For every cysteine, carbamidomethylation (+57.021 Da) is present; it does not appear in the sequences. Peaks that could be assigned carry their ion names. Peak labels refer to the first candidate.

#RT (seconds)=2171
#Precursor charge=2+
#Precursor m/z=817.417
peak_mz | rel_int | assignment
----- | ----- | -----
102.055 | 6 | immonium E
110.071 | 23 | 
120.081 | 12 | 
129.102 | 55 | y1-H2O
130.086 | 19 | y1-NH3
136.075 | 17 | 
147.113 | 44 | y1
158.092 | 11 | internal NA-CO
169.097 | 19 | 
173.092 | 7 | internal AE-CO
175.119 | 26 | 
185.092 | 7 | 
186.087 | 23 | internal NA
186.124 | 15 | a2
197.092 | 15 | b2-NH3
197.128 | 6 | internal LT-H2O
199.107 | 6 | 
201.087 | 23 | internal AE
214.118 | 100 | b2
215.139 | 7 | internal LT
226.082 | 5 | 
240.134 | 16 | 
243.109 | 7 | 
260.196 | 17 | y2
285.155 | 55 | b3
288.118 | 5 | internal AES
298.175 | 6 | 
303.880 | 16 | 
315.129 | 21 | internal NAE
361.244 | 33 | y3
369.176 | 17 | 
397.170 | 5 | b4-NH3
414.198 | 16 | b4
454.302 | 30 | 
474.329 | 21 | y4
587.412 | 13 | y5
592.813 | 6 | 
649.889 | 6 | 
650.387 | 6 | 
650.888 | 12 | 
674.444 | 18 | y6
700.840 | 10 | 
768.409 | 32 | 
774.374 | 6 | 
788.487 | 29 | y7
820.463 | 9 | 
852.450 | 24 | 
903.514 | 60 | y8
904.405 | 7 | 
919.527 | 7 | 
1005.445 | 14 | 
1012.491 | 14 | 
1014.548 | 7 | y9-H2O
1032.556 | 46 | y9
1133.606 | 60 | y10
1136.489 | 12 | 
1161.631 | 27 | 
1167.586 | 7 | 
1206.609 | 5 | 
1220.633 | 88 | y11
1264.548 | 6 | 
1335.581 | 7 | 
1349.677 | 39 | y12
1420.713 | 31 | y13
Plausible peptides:
* VNAESTEN(deam)NSLLTIK, probable
Modified residues: deamidation on N8
Calculated monoisotopic mass: 1632.8206 Da
Explained intensity: 68%
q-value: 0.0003
Organism: Homo sapiens
Residues whose order the peaks leave open: V1-N2

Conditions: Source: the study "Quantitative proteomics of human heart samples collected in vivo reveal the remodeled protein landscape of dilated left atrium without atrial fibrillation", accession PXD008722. The material is from Homo sapiens. Conditions of this sample: material: right atrium biopsy; clinical group: mitral valve regurgitation; fraction: 9. Protease: trypsin. Spectra from Q Exactive, fragmentation method HCD.